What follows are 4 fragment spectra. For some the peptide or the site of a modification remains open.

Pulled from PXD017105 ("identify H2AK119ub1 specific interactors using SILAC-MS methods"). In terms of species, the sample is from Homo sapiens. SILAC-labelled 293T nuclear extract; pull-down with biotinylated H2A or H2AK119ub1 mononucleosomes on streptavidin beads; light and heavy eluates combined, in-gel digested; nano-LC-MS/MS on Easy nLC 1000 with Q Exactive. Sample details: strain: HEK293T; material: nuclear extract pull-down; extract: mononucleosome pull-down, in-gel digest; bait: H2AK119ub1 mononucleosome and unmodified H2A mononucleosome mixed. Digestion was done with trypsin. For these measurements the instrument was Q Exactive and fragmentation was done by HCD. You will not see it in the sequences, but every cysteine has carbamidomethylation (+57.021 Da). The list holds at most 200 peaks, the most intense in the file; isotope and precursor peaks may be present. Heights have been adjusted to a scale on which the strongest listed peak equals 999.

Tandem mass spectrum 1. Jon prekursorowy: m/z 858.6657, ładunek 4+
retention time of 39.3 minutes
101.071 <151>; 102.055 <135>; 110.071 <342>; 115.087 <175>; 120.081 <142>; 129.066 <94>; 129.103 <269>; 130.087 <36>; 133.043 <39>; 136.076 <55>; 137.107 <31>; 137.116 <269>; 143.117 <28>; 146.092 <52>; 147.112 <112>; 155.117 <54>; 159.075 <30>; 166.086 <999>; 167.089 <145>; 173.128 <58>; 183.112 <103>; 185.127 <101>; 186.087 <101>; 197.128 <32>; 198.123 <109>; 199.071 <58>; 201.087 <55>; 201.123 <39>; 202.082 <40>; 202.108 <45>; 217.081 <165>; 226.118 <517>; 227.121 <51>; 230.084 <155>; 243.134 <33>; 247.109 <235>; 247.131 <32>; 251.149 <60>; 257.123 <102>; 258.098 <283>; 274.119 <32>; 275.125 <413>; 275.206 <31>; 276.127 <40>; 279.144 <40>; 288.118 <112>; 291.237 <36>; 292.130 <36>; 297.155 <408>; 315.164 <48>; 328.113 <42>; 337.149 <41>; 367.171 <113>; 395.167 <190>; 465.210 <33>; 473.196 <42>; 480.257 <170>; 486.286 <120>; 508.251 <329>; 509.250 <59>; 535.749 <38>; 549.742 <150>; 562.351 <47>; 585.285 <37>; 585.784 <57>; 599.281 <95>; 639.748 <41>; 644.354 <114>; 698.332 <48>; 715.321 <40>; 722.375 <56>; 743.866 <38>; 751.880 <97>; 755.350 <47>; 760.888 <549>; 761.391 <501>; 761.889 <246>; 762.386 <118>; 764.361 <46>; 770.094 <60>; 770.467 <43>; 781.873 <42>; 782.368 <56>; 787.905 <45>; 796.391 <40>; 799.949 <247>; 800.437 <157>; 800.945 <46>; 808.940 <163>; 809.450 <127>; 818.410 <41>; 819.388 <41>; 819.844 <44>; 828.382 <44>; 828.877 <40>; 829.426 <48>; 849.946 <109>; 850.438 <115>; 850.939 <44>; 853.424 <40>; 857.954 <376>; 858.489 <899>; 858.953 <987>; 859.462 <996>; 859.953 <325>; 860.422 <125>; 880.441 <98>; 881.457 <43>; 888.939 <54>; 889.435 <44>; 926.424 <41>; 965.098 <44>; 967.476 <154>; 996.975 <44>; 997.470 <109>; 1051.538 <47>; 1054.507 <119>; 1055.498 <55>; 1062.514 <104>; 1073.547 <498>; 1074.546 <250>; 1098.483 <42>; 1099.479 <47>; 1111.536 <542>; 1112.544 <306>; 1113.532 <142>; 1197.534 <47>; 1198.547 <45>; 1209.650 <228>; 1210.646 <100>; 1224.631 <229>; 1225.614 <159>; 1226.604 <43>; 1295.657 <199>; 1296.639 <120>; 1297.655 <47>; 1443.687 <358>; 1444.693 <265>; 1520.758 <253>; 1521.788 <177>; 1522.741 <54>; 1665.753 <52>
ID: VM[+15.9949]SNLVEHN[+0.9840]GVLESEAGQPQALGSSGTCSSLKK (85%); VM[+15.9949]SN[+0.9840]LVEHNGVLESEAGQPQALGSSGTCSSLKK (10%)
The doubt is over which residue is modified.
Elemental formula: C141H235N41O54S2; From protein: Ribosomal RNA processing protein 1 homolog B (RRP1B, Q14684); Location: 601-633; Organism: Homo sapiens; Measured neutral mass: 3430.634 Da; Residues the ladder does not order: V1-M2, S3-H8, N9-G10, L12-E13, S14-E15, G17-Q18, P19-Q20, G26-T27, S29-L31
Labelled peaks for the leading candidate: 147.112 y1, 275.206 y2, 562.351 y5, 722.375 y6, 880.441 y8, 967.476 y9, 1054.507 y10, 1111.536 y11, 1224.631 y12, 1295.657 y13, 1520.758 y15, 760.888 y15++, 853.424 y17++, 888.939 y18++, 996.975 y20++, 1062.514 y31+++, 247.109 b2, 926.424 b8, 1098.483 b10, 549.742 b10++, 1197.534 b11, 599.281 b11++, 828.382 b15++, 129.103 y1-H2O, 130.087 y1-NH3, 751.880 y15-H2O++, 183.112 b2-CH4SO, 755.350 b14-NH3++, 819.388 b15-H2O++, 257.123 internal AGQ, 288.118 internal SEA, 297.155 internal PQA, 315.164 internal SNL, 101.071 imm Q, 102.055 imm E, 110.071 imm H, 133.043 imm C(cam), 761.391 y15++ isotope, 761.889 y15++ 2nd isotope, 762.386 y15++ 3rd isotope, 828.877 b15++ isotope, 889.435 y18++ isotope, 1099.479 b10 isotope, 1112.544 y11 isotope, 1198.547 b11 isotope

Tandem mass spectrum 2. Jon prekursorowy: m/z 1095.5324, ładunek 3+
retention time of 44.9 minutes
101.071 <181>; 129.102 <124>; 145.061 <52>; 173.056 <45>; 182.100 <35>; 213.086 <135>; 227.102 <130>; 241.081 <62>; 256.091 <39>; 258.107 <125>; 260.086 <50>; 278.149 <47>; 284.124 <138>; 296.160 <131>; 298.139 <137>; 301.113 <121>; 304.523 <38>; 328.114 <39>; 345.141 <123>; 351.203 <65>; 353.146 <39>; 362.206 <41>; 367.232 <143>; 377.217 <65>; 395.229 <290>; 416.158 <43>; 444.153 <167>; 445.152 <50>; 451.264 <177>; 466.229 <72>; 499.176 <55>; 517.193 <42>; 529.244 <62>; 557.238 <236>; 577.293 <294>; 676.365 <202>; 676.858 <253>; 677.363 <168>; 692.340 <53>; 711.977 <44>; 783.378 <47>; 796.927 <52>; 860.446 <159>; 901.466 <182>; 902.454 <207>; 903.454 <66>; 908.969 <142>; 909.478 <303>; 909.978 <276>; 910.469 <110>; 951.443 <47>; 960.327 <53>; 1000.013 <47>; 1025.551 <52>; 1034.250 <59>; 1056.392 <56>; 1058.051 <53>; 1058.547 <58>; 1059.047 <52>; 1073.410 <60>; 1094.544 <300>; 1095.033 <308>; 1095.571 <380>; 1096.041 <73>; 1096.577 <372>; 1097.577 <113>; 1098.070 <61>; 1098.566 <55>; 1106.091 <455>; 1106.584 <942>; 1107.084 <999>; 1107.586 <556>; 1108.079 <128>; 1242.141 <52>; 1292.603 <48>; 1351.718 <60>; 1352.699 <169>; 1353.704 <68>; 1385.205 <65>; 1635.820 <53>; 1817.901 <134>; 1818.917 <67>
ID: GDQESPDACLPPTVPEAPAPPQKPLN[+0.9840]SQSQK (70%)
Measured neutral mass: 3283.575 Da
Labelled peaks: 362.206 y3, 577.293 y5, 902.454 y8, 1352.699 y12, 676.858 y12++, 1817.901 y17, 909.478 y17++, 1058.051 y20++, 1106.584 y21++, 173.056 b2, 301.113 b3, 517.193 b5, 960.327 b9, 1073.410 b10, 129.102 y1-H2O, 499.176 b5-H2O, 1056.392 b10-NH3, 145.061 a2, 278.149 internal PPT-H2O, 284.124 internal PDA, 296.160 internal PPT, 298.139 internal PEA, 345.141 internal QES, 395.229 internal PPTV, 444.153 internal PDAC, 451.264 internal PPQK, 466.229 internal PEAPA, 557.238 internal PDACL, 101.071 imm Q, 445.152 internal PDAC isotope, 677.363 y12++ isotope, 903.454 y8 isotope, 909.978 y17++ isotope, 1058.547 y20++ isotope, 1059.047 y20++ 2nd isotope, 1107.084 y21++ isotope, 1107.586 y21++ 2nd isotope, 1108.079 y21++ 3rd isotope, 1353.704 y12 isotope, 1818.917 y17 isotope

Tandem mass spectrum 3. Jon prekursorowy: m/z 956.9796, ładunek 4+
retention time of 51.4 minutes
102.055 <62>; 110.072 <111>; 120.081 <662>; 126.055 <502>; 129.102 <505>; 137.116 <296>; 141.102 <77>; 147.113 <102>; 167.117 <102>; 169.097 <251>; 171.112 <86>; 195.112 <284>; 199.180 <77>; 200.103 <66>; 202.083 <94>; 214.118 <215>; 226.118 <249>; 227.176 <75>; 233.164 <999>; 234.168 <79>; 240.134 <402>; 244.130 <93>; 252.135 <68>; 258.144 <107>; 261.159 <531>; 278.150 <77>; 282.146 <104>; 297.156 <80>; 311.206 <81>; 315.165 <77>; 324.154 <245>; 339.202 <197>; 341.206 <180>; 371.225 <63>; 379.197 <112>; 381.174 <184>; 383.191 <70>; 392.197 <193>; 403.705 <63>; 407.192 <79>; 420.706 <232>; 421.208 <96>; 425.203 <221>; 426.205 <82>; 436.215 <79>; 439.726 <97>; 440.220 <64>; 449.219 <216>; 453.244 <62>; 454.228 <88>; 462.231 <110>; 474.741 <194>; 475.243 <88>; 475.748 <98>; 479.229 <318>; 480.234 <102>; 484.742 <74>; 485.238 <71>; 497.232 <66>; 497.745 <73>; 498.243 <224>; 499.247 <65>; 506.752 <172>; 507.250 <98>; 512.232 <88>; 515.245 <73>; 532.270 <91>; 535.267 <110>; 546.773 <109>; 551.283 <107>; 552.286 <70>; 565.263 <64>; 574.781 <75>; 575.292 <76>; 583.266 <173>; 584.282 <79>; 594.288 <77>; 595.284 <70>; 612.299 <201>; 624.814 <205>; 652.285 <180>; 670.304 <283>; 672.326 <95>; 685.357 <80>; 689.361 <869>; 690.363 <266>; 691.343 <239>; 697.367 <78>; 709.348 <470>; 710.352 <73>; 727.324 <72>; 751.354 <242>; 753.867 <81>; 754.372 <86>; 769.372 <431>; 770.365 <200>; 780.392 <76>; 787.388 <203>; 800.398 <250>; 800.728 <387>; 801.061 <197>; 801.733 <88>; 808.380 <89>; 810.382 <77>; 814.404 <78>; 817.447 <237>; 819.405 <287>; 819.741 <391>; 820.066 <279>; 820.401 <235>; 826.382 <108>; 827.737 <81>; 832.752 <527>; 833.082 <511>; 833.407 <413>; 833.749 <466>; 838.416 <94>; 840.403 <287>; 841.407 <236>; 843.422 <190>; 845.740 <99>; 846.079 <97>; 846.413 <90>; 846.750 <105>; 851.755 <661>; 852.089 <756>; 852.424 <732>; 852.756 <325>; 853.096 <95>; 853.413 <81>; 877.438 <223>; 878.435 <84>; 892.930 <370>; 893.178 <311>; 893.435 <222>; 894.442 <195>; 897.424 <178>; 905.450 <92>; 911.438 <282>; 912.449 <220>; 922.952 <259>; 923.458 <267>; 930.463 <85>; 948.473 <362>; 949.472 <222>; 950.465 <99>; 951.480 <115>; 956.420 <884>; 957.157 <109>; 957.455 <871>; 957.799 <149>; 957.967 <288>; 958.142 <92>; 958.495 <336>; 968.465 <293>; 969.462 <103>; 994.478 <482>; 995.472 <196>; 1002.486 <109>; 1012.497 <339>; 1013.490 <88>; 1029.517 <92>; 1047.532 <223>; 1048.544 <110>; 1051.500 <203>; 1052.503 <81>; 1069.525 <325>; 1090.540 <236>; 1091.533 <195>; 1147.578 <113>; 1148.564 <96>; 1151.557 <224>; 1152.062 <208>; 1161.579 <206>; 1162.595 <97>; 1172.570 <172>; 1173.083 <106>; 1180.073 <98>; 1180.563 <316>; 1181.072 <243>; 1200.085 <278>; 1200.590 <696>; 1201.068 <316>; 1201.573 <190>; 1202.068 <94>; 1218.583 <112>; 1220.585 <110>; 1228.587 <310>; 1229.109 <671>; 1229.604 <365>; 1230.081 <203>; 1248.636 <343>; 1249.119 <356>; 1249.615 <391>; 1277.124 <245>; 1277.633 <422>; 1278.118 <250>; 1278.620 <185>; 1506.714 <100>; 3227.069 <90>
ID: unidentified
Measured neutral mass: 3823.889 Da

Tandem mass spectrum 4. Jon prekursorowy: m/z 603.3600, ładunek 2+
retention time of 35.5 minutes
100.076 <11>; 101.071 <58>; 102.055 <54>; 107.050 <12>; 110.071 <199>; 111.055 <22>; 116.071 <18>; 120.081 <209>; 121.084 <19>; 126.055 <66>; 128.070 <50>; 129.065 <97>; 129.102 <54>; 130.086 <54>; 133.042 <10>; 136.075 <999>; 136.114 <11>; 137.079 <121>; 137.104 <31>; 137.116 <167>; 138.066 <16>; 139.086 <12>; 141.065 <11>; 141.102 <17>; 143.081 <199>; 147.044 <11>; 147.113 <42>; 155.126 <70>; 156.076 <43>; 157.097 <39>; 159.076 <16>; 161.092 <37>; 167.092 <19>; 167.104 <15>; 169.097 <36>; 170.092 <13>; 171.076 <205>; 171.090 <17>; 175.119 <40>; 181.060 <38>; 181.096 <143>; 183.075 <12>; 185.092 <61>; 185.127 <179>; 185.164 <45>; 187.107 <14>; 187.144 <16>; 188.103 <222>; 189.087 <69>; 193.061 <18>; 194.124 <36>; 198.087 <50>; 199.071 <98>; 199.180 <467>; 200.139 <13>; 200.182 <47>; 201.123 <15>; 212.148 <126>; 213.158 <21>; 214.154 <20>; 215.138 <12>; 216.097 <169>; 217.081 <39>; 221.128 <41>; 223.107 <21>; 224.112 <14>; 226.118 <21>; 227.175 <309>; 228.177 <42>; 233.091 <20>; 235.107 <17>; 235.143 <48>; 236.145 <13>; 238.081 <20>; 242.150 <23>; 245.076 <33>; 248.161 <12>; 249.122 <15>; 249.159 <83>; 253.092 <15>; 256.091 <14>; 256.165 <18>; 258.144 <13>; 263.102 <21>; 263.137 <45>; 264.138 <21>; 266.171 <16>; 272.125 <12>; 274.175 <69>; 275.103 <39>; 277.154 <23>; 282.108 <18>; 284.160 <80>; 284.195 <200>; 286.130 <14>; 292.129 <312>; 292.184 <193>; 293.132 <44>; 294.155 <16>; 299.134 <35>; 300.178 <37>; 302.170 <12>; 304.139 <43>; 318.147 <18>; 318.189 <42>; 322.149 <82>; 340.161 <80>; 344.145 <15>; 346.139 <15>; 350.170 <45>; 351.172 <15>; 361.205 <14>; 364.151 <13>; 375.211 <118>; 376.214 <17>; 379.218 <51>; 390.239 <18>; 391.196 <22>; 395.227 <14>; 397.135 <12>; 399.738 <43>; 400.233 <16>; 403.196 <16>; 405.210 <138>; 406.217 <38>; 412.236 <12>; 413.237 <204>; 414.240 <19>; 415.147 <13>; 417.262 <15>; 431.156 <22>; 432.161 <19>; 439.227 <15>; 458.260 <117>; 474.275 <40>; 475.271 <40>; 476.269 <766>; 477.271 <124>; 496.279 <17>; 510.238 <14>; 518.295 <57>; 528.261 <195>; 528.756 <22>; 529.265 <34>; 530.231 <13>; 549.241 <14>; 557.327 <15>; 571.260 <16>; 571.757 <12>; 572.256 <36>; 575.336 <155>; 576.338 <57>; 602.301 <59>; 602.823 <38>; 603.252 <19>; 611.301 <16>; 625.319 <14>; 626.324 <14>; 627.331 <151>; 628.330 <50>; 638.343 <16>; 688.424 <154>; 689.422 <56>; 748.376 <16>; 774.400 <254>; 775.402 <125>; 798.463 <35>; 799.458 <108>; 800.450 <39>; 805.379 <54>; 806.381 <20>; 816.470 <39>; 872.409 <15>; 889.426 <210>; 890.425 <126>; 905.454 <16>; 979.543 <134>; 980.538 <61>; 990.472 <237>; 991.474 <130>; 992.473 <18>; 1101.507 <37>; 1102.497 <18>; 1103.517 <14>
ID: ILYQIVPSHK[+8.0142] (99%)
Elemental formula: C51[13C]6H92N12[15N]2O14; From protein: TATA box-binding protein-associated factor RNA polymerase I subunit A (TAF1A, Q15573); Location: 299-308; Organism: Homo sapiens; Measured neutral mass: 1204.705 Da; Residues the ladder does not order: none
Labelled peaks: 155.126 y1, 292.184 y2, 379.218 y3, 476.269 y4, 575.336 y5, 688.424 y6, 816.470 y7, 979.543 y8, 227.175 b2, 390.239 b3, 518.295 b4, 137.116 y1-H2O, 274.175 y2-H2O, 361.205 y3-H2O, 458.260 y4-H2O, 557.327 y5-H2O, 798.463 y7-H2O, 799.458 y7-NH3, 399.738 y7-H2O++, 400.233 y7-NH3++, 199.180 a2, 284.160 internal VPS, 304.139 internal PSH-H2O, 322.149 internal PSH, 405.210 internal LYQ, 101.071 imm Q, 110.071 imm H, 136.075 imm Y, 137.079 imm Y isotope, 200.182 a2 isotope, 228.177 b2 isotope, 406.217 internal LYQ isotope, 477.271 y4 isotope, 576.338 y5 isotope, 689.422 y6 isotope, 980.538 y8 isotope